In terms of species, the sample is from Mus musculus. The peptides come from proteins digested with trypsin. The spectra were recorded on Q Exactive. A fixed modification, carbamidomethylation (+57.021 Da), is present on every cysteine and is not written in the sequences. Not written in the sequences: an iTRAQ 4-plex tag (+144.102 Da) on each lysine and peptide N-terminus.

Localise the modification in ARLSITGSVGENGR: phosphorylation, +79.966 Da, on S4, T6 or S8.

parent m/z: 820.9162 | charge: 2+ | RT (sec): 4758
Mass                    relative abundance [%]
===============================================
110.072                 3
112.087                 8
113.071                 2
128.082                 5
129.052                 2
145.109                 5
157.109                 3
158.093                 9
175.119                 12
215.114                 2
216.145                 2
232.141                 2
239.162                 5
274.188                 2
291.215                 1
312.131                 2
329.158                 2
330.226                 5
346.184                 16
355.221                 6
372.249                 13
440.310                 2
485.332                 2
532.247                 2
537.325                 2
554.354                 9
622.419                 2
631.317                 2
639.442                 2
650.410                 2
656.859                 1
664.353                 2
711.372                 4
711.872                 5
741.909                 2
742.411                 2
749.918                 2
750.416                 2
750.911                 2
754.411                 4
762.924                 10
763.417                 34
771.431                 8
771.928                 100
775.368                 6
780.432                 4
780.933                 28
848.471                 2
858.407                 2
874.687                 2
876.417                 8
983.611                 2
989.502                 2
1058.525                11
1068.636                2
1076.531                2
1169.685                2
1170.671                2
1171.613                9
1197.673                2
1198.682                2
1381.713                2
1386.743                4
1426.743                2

S4, not T6, is consistent with y9 at 876.417 and y10 at 989.502. With the modification on S4 there is a fit to y8 at 775.368, y9 at 876.417 and y10 at 989.502; with it on S8 there is not. S4 is the site: ARLS[Phospho]ITGSVGENGR.

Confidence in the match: 99%
Ions assigned: 112.09 is imm(R-17), 145.11 is tag ion, 157.11 is y1-18, 158.09 is y1-17, 175.12 is y1, 215.11 is y2-17, 216.15 is b1, 232.14 is y2, 329.16 is y3-17, 346.18 is y3, 355.22 is b2-17, 372.25 is b2, 485.33 is b3, 532.25 is y5, 554.35 is b4-98, 631.32 is y6, 664.35 is y13-98^2, 771.93 is p-98^2, 775.37 is y8, 858.41 is y9-18, 876.42 is y9, 989.50 is y10, 1058.53 is y11-98, 1068.64 is b10-98, 1171.61 is y12-98, 1197.67 is b11-98, 1198.68 is b11-98 iso1